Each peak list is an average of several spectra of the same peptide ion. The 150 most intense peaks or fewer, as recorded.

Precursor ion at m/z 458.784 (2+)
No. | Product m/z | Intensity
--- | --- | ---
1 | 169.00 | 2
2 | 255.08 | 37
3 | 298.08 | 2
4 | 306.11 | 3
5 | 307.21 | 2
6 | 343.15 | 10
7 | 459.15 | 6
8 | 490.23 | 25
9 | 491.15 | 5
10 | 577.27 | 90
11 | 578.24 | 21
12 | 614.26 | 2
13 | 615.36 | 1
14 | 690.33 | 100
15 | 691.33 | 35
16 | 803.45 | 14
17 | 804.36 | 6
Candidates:
1. LLISFAPR (very high)
Theoretical neutral mass: 915.5542 Da
Matched intensity: 95%
Order not fixed by the main ion series: A6-R8
What each peak is:
- y2-17, 255.08
- y3, 343.15
- y4, 490.23
- y4 13C, 491.15
- y5, 577.27
- y5 13C, 578.24
- y6, 690.33
- y6 13C, 691.33
- y7, 803.45
- y7 13C, 804.36

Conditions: Biological source: Zea mays. Which fragmentation method? HCD. Low-resolution MS/MS; allow 0.5 m/z on fragment masses.